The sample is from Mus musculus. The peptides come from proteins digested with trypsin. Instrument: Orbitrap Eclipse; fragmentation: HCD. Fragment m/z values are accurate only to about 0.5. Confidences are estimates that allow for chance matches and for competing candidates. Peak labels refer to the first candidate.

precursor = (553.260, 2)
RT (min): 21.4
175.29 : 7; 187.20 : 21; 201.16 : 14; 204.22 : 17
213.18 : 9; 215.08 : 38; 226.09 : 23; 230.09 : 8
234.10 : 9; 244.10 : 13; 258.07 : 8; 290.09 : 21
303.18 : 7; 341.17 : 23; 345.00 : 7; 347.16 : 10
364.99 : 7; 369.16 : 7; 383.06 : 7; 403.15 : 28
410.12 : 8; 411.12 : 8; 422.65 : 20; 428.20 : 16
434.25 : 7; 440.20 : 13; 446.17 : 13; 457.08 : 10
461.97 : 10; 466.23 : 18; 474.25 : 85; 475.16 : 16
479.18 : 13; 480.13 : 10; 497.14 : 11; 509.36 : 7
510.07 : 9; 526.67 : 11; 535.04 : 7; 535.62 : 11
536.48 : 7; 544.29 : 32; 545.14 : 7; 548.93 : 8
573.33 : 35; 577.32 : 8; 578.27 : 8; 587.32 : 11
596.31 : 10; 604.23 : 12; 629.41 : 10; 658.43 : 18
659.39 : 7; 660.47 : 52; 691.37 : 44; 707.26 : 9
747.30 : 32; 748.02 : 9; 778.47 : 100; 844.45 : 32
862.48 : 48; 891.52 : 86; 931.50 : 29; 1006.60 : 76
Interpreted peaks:
y1	175.29
b2-H2O	226.09
b2	244.10
y2	290.09
b3-H2O	341.17
y3	403.15
b4-H2O	428.20
b4	446.17
y4	474.25
y4 isotope	475.16
parent-H2O++	544.29
y5	573.33
y6	660.47
y7	747.30
y8	862.48
b9	931.50
ID: ENDSSVAIDR (confident, 99%)
Formula: C43H72N14O20 | Monoisotopic mass: 1104.5047 Da | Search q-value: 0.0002 | Protein match: DNA-directed RNA polymerase I subunit RPA1 (Polr1a, O35134) | Protein positions: 370-379 | Organism: Mus musculus | Order not shown by the fragments: E1-N2